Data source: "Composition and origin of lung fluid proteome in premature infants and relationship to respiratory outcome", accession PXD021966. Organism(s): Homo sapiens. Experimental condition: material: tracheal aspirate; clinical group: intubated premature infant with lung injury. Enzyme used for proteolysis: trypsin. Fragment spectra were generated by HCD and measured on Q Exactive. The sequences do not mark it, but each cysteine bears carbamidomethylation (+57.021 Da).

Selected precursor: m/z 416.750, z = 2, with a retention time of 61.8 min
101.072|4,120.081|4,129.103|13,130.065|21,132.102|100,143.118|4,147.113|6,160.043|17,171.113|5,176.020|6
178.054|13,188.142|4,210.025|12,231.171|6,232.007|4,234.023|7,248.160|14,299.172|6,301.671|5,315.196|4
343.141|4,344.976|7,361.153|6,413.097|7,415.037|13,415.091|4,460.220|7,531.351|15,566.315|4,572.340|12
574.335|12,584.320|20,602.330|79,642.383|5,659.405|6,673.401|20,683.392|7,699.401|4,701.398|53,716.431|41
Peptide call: no confident match
Measured neutral mass: 831.485 Da